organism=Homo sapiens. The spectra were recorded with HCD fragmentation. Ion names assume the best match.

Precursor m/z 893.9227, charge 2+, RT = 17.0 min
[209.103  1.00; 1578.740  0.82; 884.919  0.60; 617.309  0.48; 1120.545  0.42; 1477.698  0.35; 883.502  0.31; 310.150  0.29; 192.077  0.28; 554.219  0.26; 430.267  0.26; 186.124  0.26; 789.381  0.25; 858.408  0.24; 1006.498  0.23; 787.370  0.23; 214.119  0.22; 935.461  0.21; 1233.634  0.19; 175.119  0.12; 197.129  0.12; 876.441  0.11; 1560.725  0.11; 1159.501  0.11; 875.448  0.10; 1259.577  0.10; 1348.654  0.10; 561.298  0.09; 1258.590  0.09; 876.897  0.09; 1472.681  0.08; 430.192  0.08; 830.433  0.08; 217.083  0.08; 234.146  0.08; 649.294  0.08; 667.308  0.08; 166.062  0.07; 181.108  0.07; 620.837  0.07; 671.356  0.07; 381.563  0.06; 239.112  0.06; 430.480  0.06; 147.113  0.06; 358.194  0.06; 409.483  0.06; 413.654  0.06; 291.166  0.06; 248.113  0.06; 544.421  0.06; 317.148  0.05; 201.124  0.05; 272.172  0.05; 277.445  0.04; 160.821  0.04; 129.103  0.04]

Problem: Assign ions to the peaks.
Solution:
175.119  y1 +R
272.172  y2 +P
561.298  y5 +TTS
935.461  y8 +C(+57.02)TL
1006.498  y9 +A
1120.545  y10 +N
1233.634  y11 +I
617.309  y11++
1348.654  y12 +D
1477.698  y13 +E
1578.740  y14 +T
858.408  y15++ +H
209.103  b2 +AH
310.150  b3 +T
554.219  b5 +ED
667.308  b6 +I
1560.725  y14-H2O
649.294  b6-H2O
181.108  a2
884.919  precursor-H2O++
239.112  int. HT

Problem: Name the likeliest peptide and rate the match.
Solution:
1) AHTEDINAC(+57.02)TLTTSPR 99%

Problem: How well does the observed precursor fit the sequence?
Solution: The mass error is -0.4 ppm, as the calculated m/z is 893.9231.

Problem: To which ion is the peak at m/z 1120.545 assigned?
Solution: m/z 1120.545 corresponds to y10, i.e. the last 10 residues (NACTLTTSPR), charge 1+.